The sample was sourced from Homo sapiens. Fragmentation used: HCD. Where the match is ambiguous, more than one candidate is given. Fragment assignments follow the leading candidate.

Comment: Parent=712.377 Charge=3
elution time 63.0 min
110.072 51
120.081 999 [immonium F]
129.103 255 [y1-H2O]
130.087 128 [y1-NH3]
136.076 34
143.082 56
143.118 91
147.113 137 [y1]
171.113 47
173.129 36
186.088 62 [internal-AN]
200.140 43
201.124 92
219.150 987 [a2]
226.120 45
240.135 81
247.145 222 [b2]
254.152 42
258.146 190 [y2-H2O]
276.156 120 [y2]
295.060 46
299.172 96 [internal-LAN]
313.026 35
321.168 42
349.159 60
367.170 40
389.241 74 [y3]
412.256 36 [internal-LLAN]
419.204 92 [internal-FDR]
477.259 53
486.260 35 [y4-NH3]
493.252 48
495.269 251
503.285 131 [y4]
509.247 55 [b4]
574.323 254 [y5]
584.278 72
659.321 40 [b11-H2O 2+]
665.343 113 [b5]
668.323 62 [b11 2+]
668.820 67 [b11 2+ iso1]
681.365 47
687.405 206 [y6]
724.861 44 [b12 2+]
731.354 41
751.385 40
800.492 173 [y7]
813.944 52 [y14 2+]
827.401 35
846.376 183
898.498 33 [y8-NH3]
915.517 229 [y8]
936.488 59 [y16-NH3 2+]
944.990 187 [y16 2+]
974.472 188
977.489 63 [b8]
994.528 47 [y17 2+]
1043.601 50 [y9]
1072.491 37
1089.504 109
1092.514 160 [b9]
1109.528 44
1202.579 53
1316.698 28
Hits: {"FVFDRPTNDKDLLANIEK": "confident, 99%"}
PTMs: none
Molecular formula: C96H151N25O30
Theoretical neutral mass: 2134.1059 Da
Backbone bonds with an ion: 14 of 17